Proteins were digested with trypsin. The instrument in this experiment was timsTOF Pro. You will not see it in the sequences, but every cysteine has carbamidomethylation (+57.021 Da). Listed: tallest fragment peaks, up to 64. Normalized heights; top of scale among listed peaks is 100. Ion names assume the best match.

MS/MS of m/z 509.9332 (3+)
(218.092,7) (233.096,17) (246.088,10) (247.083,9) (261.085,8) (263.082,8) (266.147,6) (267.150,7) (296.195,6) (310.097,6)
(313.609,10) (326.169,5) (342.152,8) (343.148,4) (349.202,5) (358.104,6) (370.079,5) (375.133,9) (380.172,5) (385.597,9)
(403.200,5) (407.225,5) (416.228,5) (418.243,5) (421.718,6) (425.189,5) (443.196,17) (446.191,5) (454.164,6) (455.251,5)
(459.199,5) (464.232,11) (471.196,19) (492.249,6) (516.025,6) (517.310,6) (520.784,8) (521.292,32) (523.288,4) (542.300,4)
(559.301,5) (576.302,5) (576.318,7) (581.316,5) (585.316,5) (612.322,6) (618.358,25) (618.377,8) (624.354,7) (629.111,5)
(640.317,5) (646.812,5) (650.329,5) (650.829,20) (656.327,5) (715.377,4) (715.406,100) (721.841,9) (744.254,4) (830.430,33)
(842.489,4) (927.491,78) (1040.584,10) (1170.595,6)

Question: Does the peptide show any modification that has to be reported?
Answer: The answer is no.

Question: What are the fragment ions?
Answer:
mz,ion
326.169,internal LPD
342.152,b3-NH3
349.202,y6-H2O(2+)
375.133,internal NME
418.243,y3
455.251,y8-H2O(2+)
471.196,b4-NH3
517.310,y4
520.784,y9(2+)
576.302,y10-H2O(2+)
585.316,y10(2+)
618.358,y5
650.829,y11(2+)
715.406,y6
830.430,y7
927.491,y8
1040.584,y9

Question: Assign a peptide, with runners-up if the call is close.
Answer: LNMELPDPTVKDR
How sure: almost certain, 99%
Competing matches: none

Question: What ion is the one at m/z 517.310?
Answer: You are looking at y4 at m/z 517.310, which corresponds to the last 4 residues (VKDR), charge 1+.

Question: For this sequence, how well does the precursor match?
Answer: Referenced to the computed m/z of 509.9327, the error is +1.0 ppm.

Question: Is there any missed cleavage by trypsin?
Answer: Number missed: 1, directly after K11.

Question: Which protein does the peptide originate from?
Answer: Transcription termination factor Rho (rho, A0A0H3CG88), residues 204 to 216.